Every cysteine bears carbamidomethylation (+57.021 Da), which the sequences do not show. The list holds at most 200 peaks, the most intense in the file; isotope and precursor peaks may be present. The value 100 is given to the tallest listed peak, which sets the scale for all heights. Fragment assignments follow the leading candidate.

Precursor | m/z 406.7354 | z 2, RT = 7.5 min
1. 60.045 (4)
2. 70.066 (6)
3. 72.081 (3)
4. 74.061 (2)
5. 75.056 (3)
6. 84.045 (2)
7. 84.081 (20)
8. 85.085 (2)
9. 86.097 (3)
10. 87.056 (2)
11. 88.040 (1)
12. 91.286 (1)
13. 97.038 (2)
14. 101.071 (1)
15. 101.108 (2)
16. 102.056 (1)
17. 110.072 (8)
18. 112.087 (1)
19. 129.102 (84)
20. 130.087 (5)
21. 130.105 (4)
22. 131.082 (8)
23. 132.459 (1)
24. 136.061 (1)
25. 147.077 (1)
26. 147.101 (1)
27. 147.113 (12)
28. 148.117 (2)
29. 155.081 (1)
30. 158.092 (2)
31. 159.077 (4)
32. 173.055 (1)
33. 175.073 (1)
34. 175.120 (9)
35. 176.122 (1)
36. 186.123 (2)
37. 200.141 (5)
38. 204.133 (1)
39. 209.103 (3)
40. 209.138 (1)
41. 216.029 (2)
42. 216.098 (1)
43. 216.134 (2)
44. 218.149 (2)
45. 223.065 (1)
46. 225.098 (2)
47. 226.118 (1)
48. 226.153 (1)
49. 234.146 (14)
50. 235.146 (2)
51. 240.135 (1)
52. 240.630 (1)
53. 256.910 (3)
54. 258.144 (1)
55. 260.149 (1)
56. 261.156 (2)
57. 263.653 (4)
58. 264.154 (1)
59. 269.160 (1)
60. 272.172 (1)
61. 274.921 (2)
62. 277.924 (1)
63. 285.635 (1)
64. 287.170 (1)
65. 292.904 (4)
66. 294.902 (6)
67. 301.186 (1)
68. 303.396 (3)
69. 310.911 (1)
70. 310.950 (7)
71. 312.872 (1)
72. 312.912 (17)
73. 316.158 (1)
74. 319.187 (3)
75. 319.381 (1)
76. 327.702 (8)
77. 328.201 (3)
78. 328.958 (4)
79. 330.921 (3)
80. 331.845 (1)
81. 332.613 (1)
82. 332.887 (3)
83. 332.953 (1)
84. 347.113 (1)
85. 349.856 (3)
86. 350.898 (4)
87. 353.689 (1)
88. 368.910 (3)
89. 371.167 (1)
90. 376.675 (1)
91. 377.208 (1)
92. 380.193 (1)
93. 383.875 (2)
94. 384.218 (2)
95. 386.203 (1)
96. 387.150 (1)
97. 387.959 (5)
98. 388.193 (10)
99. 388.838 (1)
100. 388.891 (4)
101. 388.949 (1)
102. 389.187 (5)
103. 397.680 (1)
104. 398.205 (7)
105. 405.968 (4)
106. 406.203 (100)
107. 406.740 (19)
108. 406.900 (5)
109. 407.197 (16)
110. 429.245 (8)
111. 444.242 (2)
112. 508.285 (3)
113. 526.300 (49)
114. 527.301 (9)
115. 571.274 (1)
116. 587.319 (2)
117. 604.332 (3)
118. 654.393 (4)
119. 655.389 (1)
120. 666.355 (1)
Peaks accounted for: 60.05 [a(1)]; 70.07 [imm. P]; 84.08 [imm. K-17]; 85.09 [imm. K-17 M+1]; 101.11 [imm. K]; 129.10 [y(1)-18]; 130.09 [y(1)-17]; 130.11 [y(1)-18 M+1]; 131.08 [a(2)]; 147.11 [y(1)]; 148.12 [y(1) M+1]; 159.08 [b(2)]; 186.12 [y(2)-18]; 204.13 [y(2)]; 226.12 [int. PAG]; 261.16 [y(3)]; 263.65 [y(6)^2]; 264.15 [y(6)^2 M+1]; 269.16 [b(3)-18]; 287.17 [b(3)]; 319.19 [y(7)-17^2]; 327.70 [y(7)^2]; 328.20 [y(7)^2 M+1]; 380.19 [int. PPAGG]; 384.22 [b(4)]; 429.25 [y(5)]; 526.30 [y(6)]; 527.30 [y(6) M+1]; 654.39 [y(7)]; 666.36 [b(8)]
Leading candidate: SAKPPAGGK (prob. 0.99)
Mods: none
Calculated monoisotopic mass: 811.4552 Da
Mass error: +1.3 ppm
Backbone bonds with an ion: 6 of 8
Taxon: Homo sapiens
Observed mass: 811.456 Da
Stretches of unproven order: S1-A2, P5-A6

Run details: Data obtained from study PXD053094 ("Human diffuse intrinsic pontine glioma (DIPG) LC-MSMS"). Sample: Homo sapiens. The peptides come from proteins digested with trypsin. Spectra were recorded on Q Exactive HF using HCD fragmentation.